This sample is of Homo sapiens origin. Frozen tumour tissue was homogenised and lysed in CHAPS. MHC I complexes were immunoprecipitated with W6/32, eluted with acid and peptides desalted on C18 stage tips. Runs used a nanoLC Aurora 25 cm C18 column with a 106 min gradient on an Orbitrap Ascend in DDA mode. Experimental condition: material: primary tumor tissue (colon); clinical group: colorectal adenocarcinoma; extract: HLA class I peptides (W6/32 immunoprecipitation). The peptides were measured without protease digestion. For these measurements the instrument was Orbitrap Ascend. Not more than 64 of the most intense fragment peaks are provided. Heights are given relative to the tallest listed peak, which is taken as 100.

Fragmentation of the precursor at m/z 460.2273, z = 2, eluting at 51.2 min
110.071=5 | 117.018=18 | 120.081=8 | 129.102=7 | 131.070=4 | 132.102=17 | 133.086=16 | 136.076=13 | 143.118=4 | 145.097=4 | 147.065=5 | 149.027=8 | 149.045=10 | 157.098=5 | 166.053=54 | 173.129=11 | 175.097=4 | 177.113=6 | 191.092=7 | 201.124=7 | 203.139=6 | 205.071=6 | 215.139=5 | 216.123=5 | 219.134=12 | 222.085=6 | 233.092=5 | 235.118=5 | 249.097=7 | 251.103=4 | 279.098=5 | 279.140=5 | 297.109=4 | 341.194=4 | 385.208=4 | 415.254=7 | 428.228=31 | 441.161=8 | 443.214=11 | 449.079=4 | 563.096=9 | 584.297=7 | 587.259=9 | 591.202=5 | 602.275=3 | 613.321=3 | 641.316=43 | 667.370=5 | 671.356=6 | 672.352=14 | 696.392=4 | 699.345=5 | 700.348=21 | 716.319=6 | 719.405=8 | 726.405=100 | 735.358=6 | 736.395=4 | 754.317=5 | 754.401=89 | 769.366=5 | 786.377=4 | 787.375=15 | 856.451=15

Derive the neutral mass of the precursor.
918.440 Da, the result of (m/z minus 1.00728) times 2.

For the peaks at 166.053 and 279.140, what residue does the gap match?
A difference of 113.087 is observed; it matches leucine or isoleucine (L/I), residue mass 113.084.

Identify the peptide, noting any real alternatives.
SPRWGGIM(ox), firm, 99%

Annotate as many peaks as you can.
y(1) 166.053, y(2) 279.140, y(6) 735.358, b(3) 341.194, b(5) 584.297, b(6) 641.316, b(7) 754.401, y(2)-CH4SO 215.139, b(7)-H2O 736.395, a(2) 157.098, a(6) 613.321, a(7) 726.405, precursor-CH4SO++ 428.228, int. PRWGGI 667.370